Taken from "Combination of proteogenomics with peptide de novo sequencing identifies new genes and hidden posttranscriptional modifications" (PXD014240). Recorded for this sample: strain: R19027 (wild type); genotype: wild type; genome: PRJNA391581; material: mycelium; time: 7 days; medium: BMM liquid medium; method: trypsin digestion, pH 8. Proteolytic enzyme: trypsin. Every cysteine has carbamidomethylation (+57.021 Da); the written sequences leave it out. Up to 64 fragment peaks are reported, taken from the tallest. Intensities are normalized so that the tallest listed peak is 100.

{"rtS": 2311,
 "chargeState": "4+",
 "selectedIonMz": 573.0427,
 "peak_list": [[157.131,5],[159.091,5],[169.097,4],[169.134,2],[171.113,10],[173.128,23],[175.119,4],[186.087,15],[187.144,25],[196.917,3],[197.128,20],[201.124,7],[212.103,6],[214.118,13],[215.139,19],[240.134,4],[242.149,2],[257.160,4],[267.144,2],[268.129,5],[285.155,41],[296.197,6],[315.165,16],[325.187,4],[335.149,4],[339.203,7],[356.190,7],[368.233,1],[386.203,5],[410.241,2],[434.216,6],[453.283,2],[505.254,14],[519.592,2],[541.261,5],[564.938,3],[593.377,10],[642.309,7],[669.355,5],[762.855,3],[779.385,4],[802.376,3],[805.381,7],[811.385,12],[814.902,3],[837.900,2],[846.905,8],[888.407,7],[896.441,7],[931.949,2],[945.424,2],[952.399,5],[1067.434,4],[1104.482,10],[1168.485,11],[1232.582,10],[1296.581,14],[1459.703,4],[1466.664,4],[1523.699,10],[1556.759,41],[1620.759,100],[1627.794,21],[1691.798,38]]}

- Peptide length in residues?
  The peptide is 21 residues long.

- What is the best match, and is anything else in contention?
  #1 ITVNAVAPGGIKTDM(+15.99)YHAVCR (99%)

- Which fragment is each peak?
  y14 (1620.759); int. VNA (285.155); y14-64 (1556.759); y15 (1691.798); a2 (187.144); int. TV-28 (173.128); y15-64 (1627.794); b2-18 (197.128); b2 (215.139); int. TVN (315.165); int. NA (186.087); y10 (1296.581); y4 (505.254); int. VN (214.118); y9 (1168.485); y9-64 (1104.482); y13 (1523.699); y10-64 (1232.582); int. AV (171.113); y5 (642.309); int. AVAP (339.203); int. TV (201.124); y7-64 (888.407); int. NAVA (356.190); y6 (805.381); b3-18 (296.197); y3 (434.216); int. PGG (212.103); int. TVNA (386.203); y7 (952.399); y13-64 (1459.703); y8 (1067.434); y1 (175.119); y2 (335.149); int. AP (169.097); int. VAPG (325.187); y14-17^2 (802.376); int. PGGIK (453.283); int. AVA (242.149); b4-18 (410.241)

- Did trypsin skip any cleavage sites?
  Total missed: 1 (after K12).